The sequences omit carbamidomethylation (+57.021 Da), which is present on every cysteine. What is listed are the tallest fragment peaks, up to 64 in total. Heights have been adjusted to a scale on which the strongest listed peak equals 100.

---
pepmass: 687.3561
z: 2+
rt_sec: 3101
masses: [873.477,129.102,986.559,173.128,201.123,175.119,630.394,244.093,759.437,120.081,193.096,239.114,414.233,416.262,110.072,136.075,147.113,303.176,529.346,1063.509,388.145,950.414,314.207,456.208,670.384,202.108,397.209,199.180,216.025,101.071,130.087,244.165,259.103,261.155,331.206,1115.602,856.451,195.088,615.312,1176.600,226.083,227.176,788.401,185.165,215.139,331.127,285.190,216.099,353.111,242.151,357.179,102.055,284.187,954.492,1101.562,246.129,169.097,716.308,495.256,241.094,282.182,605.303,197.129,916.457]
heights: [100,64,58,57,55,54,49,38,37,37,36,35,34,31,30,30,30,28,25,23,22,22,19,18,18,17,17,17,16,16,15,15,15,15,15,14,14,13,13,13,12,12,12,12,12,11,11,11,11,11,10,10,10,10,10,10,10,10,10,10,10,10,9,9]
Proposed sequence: GSNELNETLLQR
Estimated probability: 0.99
Modified residues: none
Formula: C56H96N18O22
Calculated monoisotopic mass: 1372.6947 Da
Cleavages seen: 9 of 11
Species: Mus musculus
Measured neutral mass: 1372.698 Da
Order not fixed by the main ion series: G1-N3
Interpreted peaks:
| m/z | ion |
|---|---|
| 101.07 | immonium Q |
| 102.06 | immonium E |
| 175.12 | y1 |
| 241.09 | b3-H2O |
| 259.10 | b3 |
| 303.18 | y2 |
| 331.13 | internal SNE |
| 357.18 | internal NEL |
| 388.15 | b4 |
| 416.26 | y3 |
| 529.35 | y4 |
| 630.39 | y5 |
| 759.44 | y6 |
| 856.45 | y7-NH3 |
| 873.48 | y7 |
| 986.56 | y8 |
| 1115.60 | y9 |

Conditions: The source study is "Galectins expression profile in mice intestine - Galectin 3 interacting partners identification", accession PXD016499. The sample derives from Mus musculus. Conditions of this sample: strain: C57BL/6; material: jejunum enterocytes. The peptides result from digestion with trypsin. Acquired with HCD fragmentation.